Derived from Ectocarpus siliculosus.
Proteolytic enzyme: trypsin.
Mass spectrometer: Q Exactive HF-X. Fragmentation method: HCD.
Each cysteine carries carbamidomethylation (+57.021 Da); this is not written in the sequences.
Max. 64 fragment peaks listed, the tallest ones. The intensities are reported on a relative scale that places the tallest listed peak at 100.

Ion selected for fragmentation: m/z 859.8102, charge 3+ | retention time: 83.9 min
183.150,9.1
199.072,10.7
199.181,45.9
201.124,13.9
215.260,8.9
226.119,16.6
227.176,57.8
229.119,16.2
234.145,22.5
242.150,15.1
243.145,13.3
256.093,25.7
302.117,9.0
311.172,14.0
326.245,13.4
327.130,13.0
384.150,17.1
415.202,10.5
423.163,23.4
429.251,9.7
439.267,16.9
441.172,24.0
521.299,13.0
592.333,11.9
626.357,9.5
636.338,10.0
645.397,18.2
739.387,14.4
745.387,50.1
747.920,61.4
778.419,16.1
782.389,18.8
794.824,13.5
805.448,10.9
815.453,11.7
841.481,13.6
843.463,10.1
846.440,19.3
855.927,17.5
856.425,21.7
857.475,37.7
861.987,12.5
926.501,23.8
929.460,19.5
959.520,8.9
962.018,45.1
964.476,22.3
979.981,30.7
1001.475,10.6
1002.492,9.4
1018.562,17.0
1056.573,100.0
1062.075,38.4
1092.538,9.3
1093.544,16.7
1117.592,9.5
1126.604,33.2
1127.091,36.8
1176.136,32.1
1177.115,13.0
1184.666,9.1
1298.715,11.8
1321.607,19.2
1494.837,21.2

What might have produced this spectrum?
{"LLVESLAELDPVNKPLTPSELSGR": "high"}

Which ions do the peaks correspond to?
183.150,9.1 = none
199.072,10.7 = none
199.181,45.9 = a2
201.124,13.9 = SL internal
215.260,8.9 = none
226.119,16.6 = none
227.176,57.8 = b2
229.119,16.2 = VE internal
234.145,22.5 = none
242.150,15.1 = none
243.145,13.3 = NK internal
256.093,25.7 = none
302.117,9.0 = none
311.172,14.0 = PVN internal
326.245,13.4 = b3
327.130,13.0 = none
384.150,17.1 = none
415.202,10.5 = none
423.163,23.4 = none
429.251,9.7 = none
439.267,16.9 = PVNK internal
441.172,24.0 = none
521.299,13.0 = none
592.333,11.9 = none
626.357,9.5 = none
636.338,10.0 = none
645.397,18.2 = none
739.387,14.4 = none
745.387,50.1 = y7
747.920,61.4 = y14++
778.419,16.1 = none
782.389,18.8 = none
794.824,13.5 = none
805.448,10.9 = none
815.453,11.7 = none
841.481,13.6 = none
843.463,10.1 = none
846.440,19.3 = y8
855.927,17.5 = none
856.425,21.7 = none
857.475,37.7 = none
861.987,12.5 = y16++
926.501,23.8 = y17++
929.460,19.5 = none
959.520,8.9 = y9
962.018,45.1 = y18++
964.476,22.3 = none
979.981,30.7 = none
1001.475,10.6 = none
1002.492,9.4 = none
1018.562,17.0 = y19++
1056.573,100.0 = y10
1062.075,38.4 = y20++
1092.538,9.3 = none
1093.544,16.7 = none
1117.592,9.5 = y21-H2O++
1126.604,33.2 = y21++
1127.091,36.8 = none
1176.136,32.1 = y22++
1177.115,13.0 = none
1184.666,9.1 = y11
1298.715,11.8 = y12
1321.607,19.2 = none
1494.837,21.2 = y14

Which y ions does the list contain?
y7, y8, y9, y10, y11, y12, y14, y16, y17, y18, y19, y20, y21 and y22.

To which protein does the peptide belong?
Possible chaperone (Esi_0069_0047, D8LRM1), residues 51 to 74.